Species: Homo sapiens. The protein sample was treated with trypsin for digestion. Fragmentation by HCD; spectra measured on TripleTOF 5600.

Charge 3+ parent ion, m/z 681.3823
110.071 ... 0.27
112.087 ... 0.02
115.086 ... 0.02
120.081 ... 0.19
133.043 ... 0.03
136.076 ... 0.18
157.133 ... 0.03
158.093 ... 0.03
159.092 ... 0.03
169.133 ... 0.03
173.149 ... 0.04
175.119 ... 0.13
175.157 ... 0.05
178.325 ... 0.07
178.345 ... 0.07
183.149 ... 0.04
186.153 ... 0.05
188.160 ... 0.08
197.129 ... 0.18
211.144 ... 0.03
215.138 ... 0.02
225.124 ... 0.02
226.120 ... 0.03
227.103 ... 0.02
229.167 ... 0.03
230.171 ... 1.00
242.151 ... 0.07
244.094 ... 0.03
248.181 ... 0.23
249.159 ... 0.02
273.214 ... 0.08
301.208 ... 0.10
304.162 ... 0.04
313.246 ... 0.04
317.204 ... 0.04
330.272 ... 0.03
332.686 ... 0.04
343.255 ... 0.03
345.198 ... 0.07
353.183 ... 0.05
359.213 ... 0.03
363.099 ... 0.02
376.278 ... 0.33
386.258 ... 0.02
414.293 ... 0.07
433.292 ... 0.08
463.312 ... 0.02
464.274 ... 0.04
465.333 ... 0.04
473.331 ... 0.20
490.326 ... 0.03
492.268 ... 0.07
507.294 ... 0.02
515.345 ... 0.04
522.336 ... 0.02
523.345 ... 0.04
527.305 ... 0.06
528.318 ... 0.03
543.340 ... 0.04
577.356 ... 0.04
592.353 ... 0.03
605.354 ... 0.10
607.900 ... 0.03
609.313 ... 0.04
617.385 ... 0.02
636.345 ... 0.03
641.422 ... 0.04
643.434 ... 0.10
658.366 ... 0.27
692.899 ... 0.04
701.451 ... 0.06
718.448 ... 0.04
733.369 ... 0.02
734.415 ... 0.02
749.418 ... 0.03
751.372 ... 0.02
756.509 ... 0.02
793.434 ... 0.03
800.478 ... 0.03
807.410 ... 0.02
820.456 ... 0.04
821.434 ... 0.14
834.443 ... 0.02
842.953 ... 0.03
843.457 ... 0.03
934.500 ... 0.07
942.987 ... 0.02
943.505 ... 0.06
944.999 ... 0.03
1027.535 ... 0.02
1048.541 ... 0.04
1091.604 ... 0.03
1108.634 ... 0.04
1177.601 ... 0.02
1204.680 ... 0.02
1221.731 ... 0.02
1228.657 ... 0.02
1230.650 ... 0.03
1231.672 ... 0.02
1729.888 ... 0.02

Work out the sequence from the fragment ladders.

Since the precursor at m/z 681.3823 has charge 3+, its neutral mass is 2041.125 Da.

For the y series, read from the C-terminus and start from water plus a proton (19.018):
y1 376.278: +357.260 = K(+229.16)
y? 1108.634: +732.356 = an unassigned stretch
y? 1221.731: +113.097 = L/I
What remains between the final y ion and the whole peptide (MH+)? 820.40 = an unassigned stretch

We read the b series from the N-terminus, starting from a proton (1.007):
b1 301.208: +300.201 = A with the terminal +229.16
b2 414.293: +113.085 = L/I
b3 543.340: +129.047 = E
b4 658.366: +115.026 = D
b5 821.434: +163.068 = Y
b6 934.500: +113.066 = L/I
b7 1048.541: +114.041 = N
b8 1177.601: +129.060 = E

Given the precursor mass, the b ion at 1177.601 and the y ion at 376.278 break bonds that are 489.26 apart: an unassigned stretch

Result: (tmt)-ALEDYLNE{489.26}K(tmt), incomplete where a mass is shown. Any L could be I.

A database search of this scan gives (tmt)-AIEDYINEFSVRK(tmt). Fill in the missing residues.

The gap of 489.26 is FSVR, calculated 489.270.
The whole peptide comes to 2041.125 Da, against 2041.125 measured.

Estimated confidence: secure, 99%
Marked peaks:
mz,ion
376.278,y1
1108.634,y7
1221.731,y8
692.899,y9^2
301.208,b1
414.293,b2
543.340,b3
658.366,b4
821.434,b5
934.500,b6
1048.541,b7
1177.601,b8
701.451,y4-17
1091.604,y7-17
1204.680,y8-17
273.214,a1
515.345,a3
793.434,a5
112.087,imm. R-17
120.081,imm. F
136.076,imm. Y
230.171,whole tag